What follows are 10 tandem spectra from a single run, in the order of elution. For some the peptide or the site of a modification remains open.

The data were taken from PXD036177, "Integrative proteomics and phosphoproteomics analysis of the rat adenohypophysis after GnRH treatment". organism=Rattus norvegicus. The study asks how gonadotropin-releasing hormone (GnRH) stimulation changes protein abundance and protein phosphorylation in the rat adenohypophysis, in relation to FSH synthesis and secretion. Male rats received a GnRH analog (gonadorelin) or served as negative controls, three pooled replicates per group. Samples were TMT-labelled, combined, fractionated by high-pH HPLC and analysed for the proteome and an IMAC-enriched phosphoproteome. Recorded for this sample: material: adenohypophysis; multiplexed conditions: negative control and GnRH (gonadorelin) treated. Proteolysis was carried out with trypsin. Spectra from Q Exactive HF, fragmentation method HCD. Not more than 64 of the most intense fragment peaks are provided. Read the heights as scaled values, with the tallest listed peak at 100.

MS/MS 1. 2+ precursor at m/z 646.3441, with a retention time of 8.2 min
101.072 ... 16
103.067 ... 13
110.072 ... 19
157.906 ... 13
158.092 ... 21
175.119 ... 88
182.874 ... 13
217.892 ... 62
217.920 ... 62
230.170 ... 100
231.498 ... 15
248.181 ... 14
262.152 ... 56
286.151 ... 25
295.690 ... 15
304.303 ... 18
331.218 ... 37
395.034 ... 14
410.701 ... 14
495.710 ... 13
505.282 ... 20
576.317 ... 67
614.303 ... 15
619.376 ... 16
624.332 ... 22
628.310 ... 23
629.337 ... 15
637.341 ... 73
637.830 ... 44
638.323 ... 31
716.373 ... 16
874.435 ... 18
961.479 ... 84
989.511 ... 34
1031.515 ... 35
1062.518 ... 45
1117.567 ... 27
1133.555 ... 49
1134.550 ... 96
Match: [TMT6plex]-TSSAAPSSAQR - 0.80 or other - 0.20
Assignments: 230.170 whole tag | 175.119 y1+ | 961.479 y10+ | 637.341 precursor-H2O++ | 576.317 b4+ | 637.830 precursor-NH3++ | 331.218 b1+ | 989.511 b9+ | 1117.567 b10+ | 286.151 y2-NH3+ | 628.310 y6-NH3+ | 158.092 y1-NH3+ | 505.282 b3+ | 874.435 y9+ | 101.072 Q immonium | 716.373 y7+ | 629.337 b5-H2O+

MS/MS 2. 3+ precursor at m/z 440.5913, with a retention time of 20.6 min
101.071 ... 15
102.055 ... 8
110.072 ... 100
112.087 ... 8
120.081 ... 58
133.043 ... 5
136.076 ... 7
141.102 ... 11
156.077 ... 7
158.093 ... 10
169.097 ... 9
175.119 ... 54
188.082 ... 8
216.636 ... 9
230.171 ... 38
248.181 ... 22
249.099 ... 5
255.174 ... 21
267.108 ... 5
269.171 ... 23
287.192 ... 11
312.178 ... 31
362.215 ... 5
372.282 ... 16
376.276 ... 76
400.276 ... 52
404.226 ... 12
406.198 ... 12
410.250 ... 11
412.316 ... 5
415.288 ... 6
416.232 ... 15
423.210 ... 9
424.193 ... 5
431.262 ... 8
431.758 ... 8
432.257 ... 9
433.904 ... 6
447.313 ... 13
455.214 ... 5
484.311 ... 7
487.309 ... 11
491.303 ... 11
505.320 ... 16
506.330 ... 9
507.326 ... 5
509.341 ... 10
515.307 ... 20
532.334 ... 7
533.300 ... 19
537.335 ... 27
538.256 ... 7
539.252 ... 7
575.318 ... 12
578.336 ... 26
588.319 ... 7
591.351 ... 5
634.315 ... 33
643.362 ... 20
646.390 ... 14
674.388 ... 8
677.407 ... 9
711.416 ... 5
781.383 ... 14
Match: [TMT6plex]-GEVQVSDK[TMT6plex] - 0.95
Theoretical neutral mass: 1318.7498 Da; Matched intensity: 25%; Cleavages seen: 7 of 7; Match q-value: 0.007
Assignments: 376.276 y1+ | 230.171 whole tag | 578.336 y3+ | 643.362 b4+ | 515.307 b3+ | 101.071 Q immonium | 416.232 b2+ | 491.303 y2+ | 487.309 a3+ | 287.192 b1+ | 677.407 y4+ | 102.055 E immonium
Likely interfering peptide: [TMT6plex]-GLHFTETQR [z=3] - 175.119 y1+ | 400.276 b2+ | 404.226 y3+ | 537.335 b3+ | 634.315 y5+ | 781.383 y6+

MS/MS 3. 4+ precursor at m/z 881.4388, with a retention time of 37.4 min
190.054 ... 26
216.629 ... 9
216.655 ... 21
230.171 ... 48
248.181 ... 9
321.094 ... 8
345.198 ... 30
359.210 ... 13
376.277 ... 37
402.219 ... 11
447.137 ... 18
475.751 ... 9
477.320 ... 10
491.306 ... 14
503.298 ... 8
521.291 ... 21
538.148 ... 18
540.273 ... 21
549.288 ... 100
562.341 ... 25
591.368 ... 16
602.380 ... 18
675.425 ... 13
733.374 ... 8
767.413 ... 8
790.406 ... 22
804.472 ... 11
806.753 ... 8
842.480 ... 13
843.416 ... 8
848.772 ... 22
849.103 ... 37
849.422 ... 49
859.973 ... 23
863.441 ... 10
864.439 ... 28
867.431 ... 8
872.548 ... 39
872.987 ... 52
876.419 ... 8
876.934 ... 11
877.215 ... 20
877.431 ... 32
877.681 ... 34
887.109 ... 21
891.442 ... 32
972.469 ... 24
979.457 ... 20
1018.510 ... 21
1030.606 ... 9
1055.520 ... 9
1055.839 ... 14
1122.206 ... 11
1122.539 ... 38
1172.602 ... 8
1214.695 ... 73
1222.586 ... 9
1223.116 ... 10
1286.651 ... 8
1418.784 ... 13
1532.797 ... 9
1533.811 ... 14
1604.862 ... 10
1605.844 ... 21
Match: [TMT6plex]-EFGSVDDENK[TMT6plex]PIWMHAEEREEC[Carbamidomethyl]K[TMT6plex] - 0.90
Theoretical neutral mass: 3521.7164 Da; Matched intensity: 25%; Cleavages seen: 7 of 22; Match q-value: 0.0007
Assignments: 230.171 whole tag | 849.103 y16+++ isotope | 376.277 y1+ | 864.439 b6+ | 972.469 y13++ | 848.772 y16+++ | 790.406 b10++ | 540.273 y6++ | 887.109 y17+++ | 979.457 b7+ | 359.210 b1+ | 876.934 precursor-H2O++++ | 1055.520 y22+++ | 475.751 y5++ | 1222.586 b17++
Likely interfering peptide: [TMT6plex]-DGFPSGTPALNTK[TMT6plex] [z=2] - 402.219 b2+ | 549.288 b3+ | 591.368 y3+ | 733.374 b5+ | 872.548 y6+ | 891.442 b7+ | 1030.606 y8+ | 1214.695 y10+ | 1418.784 y12+

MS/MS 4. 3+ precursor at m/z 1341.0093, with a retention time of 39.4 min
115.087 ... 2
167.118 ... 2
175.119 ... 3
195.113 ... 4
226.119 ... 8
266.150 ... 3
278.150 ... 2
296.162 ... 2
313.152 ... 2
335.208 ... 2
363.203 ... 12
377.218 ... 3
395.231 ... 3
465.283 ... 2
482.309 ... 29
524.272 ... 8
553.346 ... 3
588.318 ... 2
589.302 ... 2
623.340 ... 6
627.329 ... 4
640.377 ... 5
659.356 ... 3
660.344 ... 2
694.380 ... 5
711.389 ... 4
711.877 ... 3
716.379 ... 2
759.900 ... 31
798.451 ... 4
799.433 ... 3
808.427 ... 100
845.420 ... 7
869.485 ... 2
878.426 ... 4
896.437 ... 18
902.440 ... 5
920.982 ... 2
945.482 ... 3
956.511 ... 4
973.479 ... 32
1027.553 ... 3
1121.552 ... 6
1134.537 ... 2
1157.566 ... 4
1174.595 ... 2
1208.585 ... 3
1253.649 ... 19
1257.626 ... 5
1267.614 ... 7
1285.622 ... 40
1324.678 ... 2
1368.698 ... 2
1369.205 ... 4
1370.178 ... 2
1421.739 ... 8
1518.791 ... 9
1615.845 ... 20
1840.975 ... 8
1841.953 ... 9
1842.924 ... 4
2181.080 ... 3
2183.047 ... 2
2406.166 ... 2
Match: [TMT6plex]-AETGAGEGAPSQPPTVEVASDPQPPPAPEASASASAPPLR - 0.99
Theoretical neutral mass: 4019.9915 Da; Matched intensity: 83%; Cleavages seen: 22 of 39; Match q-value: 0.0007
Assignments: 808.427 y17++ | 1285.622 b12+ | 973.479 b9+ | 759.900 y16++ | 482.309 y4+ | 1615.845 y17+ | 1253.649 y13+ | 363.203 int PPPA | 1518.791 y16+ | 226.119 int QP | 1421.739 y15+ | 524.272 int PPTVE | 845.420 b7+ | 1267.614 b12-H2O+ | 623.340 int PPTVEV | 1257.626 a12+ | 902.440 b8+ | 640.377 y6+ | 1157.566 b11+ | 1369.205 y28++ isotope | 627.329 y13++ | 798.451 y8+ | 195.113 int PP | 956.511 y10+ | 1027.553 y11+ | 659.356 b5+ | 945.482 a9+ | 553.346 y5+ | 175.119 y1+ | 266.150 int PPA | 395.231 int PPTV | 920.982 y19++ | 869.485 y9+ | 589.302 int PPPAPE | 588.318 b4+ | 1368.698 y28++ | 296.162 int PPT | 313.152 int PSQ | 465.283 y4-NH3+ | 2406.166 b23+ | 167.118 int PP-CO | 1324.678 y14+ | 278.150 int PPT-H2O | 716.379 b6+

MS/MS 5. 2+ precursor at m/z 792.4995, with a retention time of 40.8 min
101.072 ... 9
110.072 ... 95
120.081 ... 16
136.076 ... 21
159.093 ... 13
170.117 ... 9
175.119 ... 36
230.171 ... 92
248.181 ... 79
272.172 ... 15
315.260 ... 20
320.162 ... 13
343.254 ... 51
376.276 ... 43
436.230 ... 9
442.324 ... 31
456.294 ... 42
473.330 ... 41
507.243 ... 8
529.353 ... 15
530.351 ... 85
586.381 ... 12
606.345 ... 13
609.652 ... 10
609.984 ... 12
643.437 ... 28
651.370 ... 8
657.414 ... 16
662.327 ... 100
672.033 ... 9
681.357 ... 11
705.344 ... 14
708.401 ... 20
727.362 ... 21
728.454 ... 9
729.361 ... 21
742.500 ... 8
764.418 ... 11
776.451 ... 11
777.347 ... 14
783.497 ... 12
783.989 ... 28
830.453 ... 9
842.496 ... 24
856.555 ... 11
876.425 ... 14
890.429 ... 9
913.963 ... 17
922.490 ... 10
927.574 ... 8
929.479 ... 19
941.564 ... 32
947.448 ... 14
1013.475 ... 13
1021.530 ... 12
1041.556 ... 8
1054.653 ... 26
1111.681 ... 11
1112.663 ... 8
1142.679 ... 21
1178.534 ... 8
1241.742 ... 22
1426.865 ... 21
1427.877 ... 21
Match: [TMT6plex]-IVSGAANVIGPK[TMT6plex] - 0.99
Theoretical neutral mass: 1582.9812 Da; Matched intensity: 44%; Cleavages seen: 11 of 11; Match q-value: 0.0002
Assignments: 230.171 whole tag | 530.351 y3+ | 343.254 b1+ | 376.276 y1+ | 473.330 y2+ | 941.564 b8+ | 442.324 b2+ | 643.437 y4+ | 783.989 precursor-NH3++ | 1054.653 b9+ | 842.496 b7+ | 1241.742 y11+ | 1142.679 y10+ | 315.260 a1+ | 657.414 b5+ | 529.353 b3+ | 783.497 precursor-H2O++ | 586.381 b4+ | 1111.681 b10+ | 856.555 y6+ | 728.454 b6+ | 927.574 y7+ | 742.500 y5+

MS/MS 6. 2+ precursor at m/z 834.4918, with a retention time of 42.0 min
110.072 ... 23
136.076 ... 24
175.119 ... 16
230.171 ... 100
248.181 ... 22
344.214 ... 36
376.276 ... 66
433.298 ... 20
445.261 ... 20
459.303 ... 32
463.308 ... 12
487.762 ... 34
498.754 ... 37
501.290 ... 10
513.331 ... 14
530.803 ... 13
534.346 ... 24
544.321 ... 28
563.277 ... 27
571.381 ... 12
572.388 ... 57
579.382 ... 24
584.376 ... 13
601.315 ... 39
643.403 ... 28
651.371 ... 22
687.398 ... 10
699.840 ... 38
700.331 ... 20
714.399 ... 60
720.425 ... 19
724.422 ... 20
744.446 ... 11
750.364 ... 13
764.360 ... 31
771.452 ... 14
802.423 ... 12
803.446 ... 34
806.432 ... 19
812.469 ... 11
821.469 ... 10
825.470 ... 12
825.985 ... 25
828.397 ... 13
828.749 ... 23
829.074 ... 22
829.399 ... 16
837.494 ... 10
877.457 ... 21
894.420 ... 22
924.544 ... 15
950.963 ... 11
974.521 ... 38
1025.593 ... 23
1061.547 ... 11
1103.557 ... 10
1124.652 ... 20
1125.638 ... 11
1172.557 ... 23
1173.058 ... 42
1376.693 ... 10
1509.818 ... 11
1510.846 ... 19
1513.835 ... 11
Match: [TMT6plex]-NTVVTSINFSK[TMT6plex] - 0.99
Theoretical neutral mass: 1666.9660 Da; Matched intensity: 25%; Cleavages seen: 8 of 10; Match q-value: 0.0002
Assignments: 230.171 whole tag | 376.276 y1+ | 344.214 b1+ | 643.403 b4+ | 825.985 precursor-NH3++ | 1025.593 y7+ | 1124.652 y8+ | 445.261 b2+ | 724.422 y4+ | 924.544 y6+ | 463.308 y2+ | 744.446 b5+

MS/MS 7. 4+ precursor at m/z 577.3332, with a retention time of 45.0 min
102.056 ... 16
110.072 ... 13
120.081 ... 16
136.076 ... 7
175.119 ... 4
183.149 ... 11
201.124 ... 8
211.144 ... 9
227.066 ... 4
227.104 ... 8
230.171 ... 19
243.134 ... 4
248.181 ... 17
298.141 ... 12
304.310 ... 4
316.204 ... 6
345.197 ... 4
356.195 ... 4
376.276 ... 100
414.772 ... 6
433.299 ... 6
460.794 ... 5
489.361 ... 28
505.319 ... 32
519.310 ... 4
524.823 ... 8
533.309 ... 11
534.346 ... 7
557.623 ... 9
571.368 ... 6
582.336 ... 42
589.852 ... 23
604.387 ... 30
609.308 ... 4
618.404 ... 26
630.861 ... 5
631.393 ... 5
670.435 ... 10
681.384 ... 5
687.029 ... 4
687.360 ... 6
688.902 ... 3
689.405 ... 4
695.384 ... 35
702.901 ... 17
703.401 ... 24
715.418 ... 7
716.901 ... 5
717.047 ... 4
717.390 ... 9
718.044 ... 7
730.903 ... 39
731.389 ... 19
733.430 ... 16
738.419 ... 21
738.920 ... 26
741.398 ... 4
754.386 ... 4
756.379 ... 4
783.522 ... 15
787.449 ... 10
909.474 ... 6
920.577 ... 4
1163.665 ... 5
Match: [TMT6plex]-EIVVIHQDPEALEDIK[TMT6plex] - 0.99
Theoretical neutral mass: 2305.2935 Da; Matched intensity: 53%; Cleavages seen: 13 of 15; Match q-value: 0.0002
Assignments: 376.276 y1+ | 582.336 b8++ | 730.903 b11++ | 695.384 b10++ | 604.387 y3+ | 489.361 y2+ | 230.171 whole tag | 733.430 y4+ | 102.056 E immonium | 783.522 b5+ | 110.072 H immonium | 298.141 int PEA | 787.449 b12++ | 670.435 b4+ | 524.823 b7++ | 227.104 int PE | 715.418 y4-H2O+ | 909.474 b14++ | 571.368 b3+ | 1163.665 b8+ | 630.861 b9++ | 460.794 b6++ | 920.577 b6+ | 243.134 int LE

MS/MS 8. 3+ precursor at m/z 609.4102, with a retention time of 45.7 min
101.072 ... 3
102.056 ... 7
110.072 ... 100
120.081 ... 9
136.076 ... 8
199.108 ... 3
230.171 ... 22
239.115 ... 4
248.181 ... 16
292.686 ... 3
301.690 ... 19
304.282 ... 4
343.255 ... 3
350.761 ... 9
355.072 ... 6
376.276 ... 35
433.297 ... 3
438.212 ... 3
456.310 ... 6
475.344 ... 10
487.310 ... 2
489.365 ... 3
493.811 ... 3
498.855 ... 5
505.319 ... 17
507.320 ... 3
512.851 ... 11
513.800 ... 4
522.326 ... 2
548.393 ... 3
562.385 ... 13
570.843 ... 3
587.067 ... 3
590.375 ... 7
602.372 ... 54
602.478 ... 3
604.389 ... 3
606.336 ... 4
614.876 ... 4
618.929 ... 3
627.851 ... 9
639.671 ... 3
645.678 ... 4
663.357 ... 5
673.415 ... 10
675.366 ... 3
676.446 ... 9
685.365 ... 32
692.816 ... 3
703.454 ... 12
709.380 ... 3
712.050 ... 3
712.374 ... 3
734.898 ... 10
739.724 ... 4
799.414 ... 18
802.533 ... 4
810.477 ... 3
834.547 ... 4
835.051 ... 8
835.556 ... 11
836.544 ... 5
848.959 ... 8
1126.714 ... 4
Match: [TMT6plex]-LK[TMT6plex]PNLVLDVK[TMT6plex] - 0.99
Theoretical neutral mass: 1825.2009 Da; Matched intensity: 25%; Cleavages seen: 8 of 9; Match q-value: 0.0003
Assignments: 376.276 y1+ | 230.171 whole tag | 562.385 b6++ | 703.454 y4+ | 512.851 b5++ | 475.344 y2+ | 676.446 b8++ | 350.761 b2++ | 590.375 y3+ | 456.310 b4++ | 802.533 y5+ | 1126.714 y8+ | 618.929 b7++ | 343.255 b1+

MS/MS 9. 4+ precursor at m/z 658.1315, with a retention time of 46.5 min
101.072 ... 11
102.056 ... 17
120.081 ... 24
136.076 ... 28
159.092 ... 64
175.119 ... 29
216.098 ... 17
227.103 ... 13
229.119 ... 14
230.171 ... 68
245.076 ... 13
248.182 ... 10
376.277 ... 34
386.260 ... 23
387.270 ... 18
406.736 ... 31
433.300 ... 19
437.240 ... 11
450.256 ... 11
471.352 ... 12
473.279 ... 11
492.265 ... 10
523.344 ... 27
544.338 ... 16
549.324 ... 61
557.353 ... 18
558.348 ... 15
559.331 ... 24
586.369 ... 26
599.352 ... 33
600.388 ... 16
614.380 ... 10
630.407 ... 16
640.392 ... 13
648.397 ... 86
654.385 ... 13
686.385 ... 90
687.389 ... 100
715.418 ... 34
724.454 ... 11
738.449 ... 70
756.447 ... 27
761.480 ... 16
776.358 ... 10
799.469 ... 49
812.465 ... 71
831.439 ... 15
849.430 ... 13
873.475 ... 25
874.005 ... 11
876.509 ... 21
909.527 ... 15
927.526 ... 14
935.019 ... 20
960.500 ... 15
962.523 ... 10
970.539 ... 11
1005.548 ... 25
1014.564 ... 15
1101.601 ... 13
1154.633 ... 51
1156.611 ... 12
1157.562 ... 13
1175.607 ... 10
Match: [TMT6plex]-YGVVLDEIK[TMT6plex]PSSAPELQAVR - 0.99
Theoretical neutral mass: 2628.4892 Da; Matched intensity: 46%; Cleavages seen: 15 of 19; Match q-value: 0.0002
Assignments: 648.397 b4+ | 812.465 y7+ | 738.449 b9++ | 230.171 whole tag | 549.324 b3+ | 1154.633 y11+ | 715.418 y6+ | 406.736 y7++ | 175.119 y1+ | 136.076 Y immonium | 756.447 y12++ | 586.369 y5+ | 1005.548 b7+ | 876.509 b6+ | 935.019 y15++ | 102.056 E immonium | 761.480 b5+ | 909.527 b13++ | 874.005 b12++ | 473.279 y4+ | 450.256 b2+ | 970.539 y9+ | 101.072 Q immonium

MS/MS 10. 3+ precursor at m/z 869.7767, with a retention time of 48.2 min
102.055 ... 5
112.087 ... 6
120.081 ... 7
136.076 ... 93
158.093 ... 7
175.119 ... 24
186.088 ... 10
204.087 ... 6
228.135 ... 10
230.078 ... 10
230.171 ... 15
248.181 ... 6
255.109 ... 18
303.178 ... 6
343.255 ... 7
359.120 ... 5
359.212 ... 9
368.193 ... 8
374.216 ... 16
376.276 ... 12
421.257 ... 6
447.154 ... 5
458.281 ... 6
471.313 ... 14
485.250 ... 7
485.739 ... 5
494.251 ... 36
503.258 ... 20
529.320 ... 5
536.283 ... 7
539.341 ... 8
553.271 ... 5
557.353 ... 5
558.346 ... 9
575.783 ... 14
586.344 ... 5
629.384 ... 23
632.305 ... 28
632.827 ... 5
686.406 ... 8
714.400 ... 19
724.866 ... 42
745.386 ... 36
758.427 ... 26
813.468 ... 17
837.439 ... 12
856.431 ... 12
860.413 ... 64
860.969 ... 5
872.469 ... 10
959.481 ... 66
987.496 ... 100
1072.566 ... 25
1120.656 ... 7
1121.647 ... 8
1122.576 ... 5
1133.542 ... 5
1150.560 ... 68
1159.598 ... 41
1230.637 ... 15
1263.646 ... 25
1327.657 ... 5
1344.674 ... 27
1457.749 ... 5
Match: [TMT6plex]-LQSAENDYINASLVDIEEAQR - 0.99
Theoretical neutral mass: 2606.3027 Da; Matched intensity: 72%; Cleavages seen: 20 of 20; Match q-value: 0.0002
Assignments: 987.496 b7+ | 136.076 Y immonium | 1150.560 b8+ | 959.481 y8+ | 860.413 y7+ | 1159.598 y10+ | 745.386 y6+ | 632.305 y5+ | 1344.674 y12+ | 758.427 b5+ | 1263.646 b9+ | 1072.566 y9+ | 175.119 y1+ | 629.384 b4+ | 503.258 y4+ | 374.216 y3+ | 230.171 whole tag | 1230.637 y11+ | 471.313 b2+ | 230.078 int ND | 872.469 b6+ | 186.088 int NA | 228.135 int IN | 558.346 b3+ | 343.255 b1+ | 485.250 y4-H2O+ | 158.093 y1-NH3+ | 303.178 y2+ | 112.087 R-NH3 immonium | 102.055 E immonium | 1327.657 y12-NH3+ | 359.120 int END | 1133.542 b8-NH3+